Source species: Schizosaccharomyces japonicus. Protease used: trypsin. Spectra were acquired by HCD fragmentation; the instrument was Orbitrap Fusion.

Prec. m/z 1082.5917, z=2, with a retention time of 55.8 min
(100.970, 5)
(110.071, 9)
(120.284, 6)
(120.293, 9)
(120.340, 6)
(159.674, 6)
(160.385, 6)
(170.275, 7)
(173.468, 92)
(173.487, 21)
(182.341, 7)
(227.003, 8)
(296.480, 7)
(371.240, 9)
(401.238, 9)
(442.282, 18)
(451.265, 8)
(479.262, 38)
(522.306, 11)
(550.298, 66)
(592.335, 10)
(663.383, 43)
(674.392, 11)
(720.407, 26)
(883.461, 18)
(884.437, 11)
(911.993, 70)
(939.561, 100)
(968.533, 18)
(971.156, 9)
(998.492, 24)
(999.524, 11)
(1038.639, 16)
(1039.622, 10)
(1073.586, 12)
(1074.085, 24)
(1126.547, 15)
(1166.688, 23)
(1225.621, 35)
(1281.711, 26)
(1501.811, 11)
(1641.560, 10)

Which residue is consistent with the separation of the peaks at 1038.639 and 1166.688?
With a residue mass of 128.059, glutamine (Q) matches the gap of 128.049.

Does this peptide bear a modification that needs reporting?
No modification to report.

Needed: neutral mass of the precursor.
2163.169 Da = 2 × (m/z − 1.00728).

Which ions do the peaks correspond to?
371.240: y3 +PVR
442.282: y4 +A
939.561: y9
1038.639: y10 +V
1166.688: y11 +Q
1281.711: y12 +D
1501.811: y14 +GY
911.993: y17^2 +HAL
968.533: y18^2 +L
479.262: b4
550.298: b5 +A
663.383: b6 +L
720.407: b7 +G
883.461: b8 +Y
998.492: b9 +D
1126.547: b10 +Q
1225.621: b11 +V
451.265: a4
522.306: a5
1073.586: parent-18^2
1074.085: parent-17^2
401.238: TTVV internal
110.071: immonium H

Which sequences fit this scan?
#1 DLLHALGYDQVPTTVVAPVR 0.99

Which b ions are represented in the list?
b4, b5, b6, b7, b8, b9, b10 and b11.

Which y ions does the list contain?
y3, y4, y9, y10, y11, y12, y14, y17 and y18.

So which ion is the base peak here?
The signal at m/z 939.561 corresponds to y9, namely the last 9 residues (PTTVVAPVR), charge 1+.

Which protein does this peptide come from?
40S ribosomal protein S17 (rps17b, B6K676), residues 104 to 123.